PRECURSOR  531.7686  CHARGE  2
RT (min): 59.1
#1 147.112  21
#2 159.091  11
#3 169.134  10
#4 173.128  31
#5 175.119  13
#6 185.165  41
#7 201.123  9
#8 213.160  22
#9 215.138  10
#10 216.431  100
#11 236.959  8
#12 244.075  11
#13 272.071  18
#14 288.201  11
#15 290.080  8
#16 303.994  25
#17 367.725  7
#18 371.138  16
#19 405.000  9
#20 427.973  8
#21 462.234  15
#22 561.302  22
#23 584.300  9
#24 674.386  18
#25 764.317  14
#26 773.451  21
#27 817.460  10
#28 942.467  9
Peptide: EC[Carbamidomethyl]VIVWEK [firm, 99%]
Mass error: +1.0 ppm; Backbone bonds with an ion: 5 of 7; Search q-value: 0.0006; Protein: E3 SUMO-protein ligase RanBP2 (RANBP2, P48820); Taxon: Bos taurus; Measured neutral mass: 1061.523 Da; Order not shown by the fragments: E1-C2, W6-E7
Fragment assignments:
- y4, 561.302
- y1, 147.112
- y6, 773.451
- b2-H2O, 272.071
- y5, 674.386
- b3-H2O, 371.138
- y3, 462.234
- imm(W), 159.091
- b2, 290.080

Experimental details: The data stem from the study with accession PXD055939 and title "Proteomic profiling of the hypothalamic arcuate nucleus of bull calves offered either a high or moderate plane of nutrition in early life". Biological source: Bos taurus. The sample: material: hypothalamic arcuate nucleus. Enzyme used for proteolysis: trypsin. The spectra come from Q Exactive HF, and fragmentation was by HCD.